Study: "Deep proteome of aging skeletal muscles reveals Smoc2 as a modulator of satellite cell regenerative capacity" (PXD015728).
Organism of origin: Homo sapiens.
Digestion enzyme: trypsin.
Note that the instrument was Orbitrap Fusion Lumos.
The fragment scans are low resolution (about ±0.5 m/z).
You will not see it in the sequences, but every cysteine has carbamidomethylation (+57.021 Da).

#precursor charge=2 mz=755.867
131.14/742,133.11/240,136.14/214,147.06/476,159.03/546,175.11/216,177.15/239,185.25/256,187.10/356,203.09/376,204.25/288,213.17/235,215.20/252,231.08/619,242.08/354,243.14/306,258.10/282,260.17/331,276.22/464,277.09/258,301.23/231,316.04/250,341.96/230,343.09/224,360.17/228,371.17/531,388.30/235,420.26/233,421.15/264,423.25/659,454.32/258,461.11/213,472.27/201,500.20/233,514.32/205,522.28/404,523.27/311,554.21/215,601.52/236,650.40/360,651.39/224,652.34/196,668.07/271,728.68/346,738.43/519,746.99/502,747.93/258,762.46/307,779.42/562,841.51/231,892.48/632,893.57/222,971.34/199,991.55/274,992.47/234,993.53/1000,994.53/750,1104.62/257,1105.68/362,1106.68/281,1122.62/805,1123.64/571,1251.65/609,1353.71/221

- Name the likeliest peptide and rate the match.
  SSVTFEDEVEQIK, highly likely

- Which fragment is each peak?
  1251.65 [b11]; 746.99 [p-H2O(2+)]; 147.06 [y1 or a2]; 522.28 [b5]; 260.17 [y2]; 388.30 [y3]; 175.11 [b2]

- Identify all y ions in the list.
  y2 and y3.

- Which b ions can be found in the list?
  b2, b5 and b11.

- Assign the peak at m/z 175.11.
  The peak at m/z 175.11 belongs to b2, i.e. the first 2 residues (SS), charge 1+.